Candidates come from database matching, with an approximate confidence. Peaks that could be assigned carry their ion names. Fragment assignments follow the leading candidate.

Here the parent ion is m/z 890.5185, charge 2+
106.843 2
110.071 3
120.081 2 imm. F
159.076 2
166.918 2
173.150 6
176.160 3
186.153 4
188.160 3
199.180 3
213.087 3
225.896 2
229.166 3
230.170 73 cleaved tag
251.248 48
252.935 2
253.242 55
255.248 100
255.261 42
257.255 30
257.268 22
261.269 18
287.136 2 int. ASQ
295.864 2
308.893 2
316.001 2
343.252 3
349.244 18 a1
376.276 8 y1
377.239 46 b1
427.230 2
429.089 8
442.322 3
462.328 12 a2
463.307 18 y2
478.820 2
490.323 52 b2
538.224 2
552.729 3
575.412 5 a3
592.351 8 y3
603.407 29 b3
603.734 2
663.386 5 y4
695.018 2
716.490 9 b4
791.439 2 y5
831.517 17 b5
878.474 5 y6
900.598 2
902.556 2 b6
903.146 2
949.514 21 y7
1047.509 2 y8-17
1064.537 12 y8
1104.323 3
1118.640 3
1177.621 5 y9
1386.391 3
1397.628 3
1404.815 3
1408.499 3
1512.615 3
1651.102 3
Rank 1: [+229.1629]-FLILN[+0.9840]ASQAESK[+229.1629], probability 99%
PTMs: a TMT 6/10/11-plex tag on the N-terminus, deamidation on N5 and a TMT 6/10/11-plex tag on K12
Matched intensity: 46%
Bonds covered: 11 of 11
Protein match: Tyrosine 3-monooxygenase/tryptophan 5-monooxygenase activation protein beta (A0A3Q2DUI8)
Position in protein: 104-115
Precursor neutral mass: 1779.022 Da
Residues whose order the peaks leave open: none

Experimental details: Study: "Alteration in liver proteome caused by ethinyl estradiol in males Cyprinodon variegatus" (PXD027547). The sample originates from Cyprinodon variegatus. Experimental condition: run type: fraction series; material: liver; sex: male; TMT mix: 5 ethinyl estradiol 100 ng/L pools and 5 solvent control (DMSO) pools; time: 7 days exposure. Protease: trypsin. Tandem mass spectra were obtained on LTQ Orbitrap Elite.